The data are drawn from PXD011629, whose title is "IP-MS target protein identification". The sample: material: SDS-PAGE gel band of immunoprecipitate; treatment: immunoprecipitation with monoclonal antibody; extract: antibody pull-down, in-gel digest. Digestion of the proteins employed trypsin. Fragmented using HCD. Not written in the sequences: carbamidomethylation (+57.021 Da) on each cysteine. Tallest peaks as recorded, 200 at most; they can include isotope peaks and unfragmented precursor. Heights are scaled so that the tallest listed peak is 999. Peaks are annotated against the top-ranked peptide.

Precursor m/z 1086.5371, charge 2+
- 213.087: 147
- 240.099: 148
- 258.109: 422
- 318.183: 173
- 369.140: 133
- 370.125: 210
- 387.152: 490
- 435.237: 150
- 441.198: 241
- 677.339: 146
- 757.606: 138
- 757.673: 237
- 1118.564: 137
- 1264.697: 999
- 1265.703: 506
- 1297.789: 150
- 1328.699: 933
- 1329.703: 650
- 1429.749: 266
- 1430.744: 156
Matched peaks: 240.10 [b2-H2O], 258.11 [b2], 369.14 [b3-H2O], 370.13 [b3-NH3], 387.15 [b3], 435.24 [y3], 677.34 [y5], 1118.56 [y9], 1264.70 [y11-CH4SO], 1265.70 [y11-CH4SO iso1], 1328.70 [y11], 1329.70 [y11 iso1], 1429.75 [y12], 1430.74 [y12 iso1]
Proposed peptide: QEEVEQTPLQEALNQLM(ox)R
Confidence: probable
Alternative assignments: none
Modifications: oxidation on M17; Chemical formula: C90H150N26O34S; Monoisotopic mass: 2171.0528 Da; Bond coverage: 7 of 17; Protein match: Bromodomain-containing protein 7 (BRD7, Q9NPI1); Measured neutral mass: 2171.060 Da